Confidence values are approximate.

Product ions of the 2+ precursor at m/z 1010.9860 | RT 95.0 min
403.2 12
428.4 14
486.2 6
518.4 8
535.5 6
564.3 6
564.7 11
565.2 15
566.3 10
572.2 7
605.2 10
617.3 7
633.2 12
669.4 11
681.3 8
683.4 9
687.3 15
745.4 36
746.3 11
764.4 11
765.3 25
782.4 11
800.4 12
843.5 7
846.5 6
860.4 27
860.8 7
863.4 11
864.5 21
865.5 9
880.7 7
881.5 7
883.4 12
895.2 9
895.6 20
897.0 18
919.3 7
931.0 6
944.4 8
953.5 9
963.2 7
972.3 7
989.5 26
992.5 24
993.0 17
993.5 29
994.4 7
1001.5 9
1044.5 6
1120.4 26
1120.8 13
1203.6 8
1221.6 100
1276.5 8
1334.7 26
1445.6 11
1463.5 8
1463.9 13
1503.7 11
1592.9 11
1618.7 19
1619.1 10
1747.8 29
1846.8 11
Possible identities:
1) DISLEELTMEDKVDEVR, 99%
Chemical formula: C84H141N21O34S
Precursor mass error: -4.8 ppm
Matched intensity: 54%
Bonds covered: 14 of 16
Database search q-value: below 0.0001
Protein: Cation/H+ exchanger transmembrane domain-containing protein (AB1Y20_016835, A0AB34ID18)
Location: 624-640
Precursor neutral mass: 2019.957 Da
Residues the ladder does not order: S3-L4
Interpreted peaks: 1221.6 (y10); 745.4 (y6); 1747.8 (b15); 860.4 (y7); 1120.4 (y9); 1334.7 (y11); 989.5 (y8); 1618.7 (b14); 897.0 (y15^2+); 687.3 (b6); 883.4 (b8-H2O); 800.4 (b7); 403.2 (y3); 782.4 (b7-H2O); 1592.9 (y13); 1503.7 (b13); 669.4 (b6-H2O); 746.3 (y6 isotope); 1846.8 (b16); 953.5 (y16^2+); 1203.6 (y10-H2O); 1276.5 (b11); 944.4 (y16-H2O^2+); 518.4 (y4); 617.3 (y5); 843.5 (y7-NH3); 486.2 (y8-H2O^2+)

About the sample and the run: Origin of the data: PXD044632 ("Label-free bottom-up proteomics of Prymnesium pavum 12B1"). Sample from Prymnesium parvum. Conditions of this sample: strain: 12B1; material: lyophilized cell pellet; extract: tryptic peptides (urea/SDS lysate). Peptides were generated by digestion with trypsin. MS2 spectra: CID, acquired on Orbitrap Fusion. Fragments were measured at unit resolution, so match them within 0.5 m/z.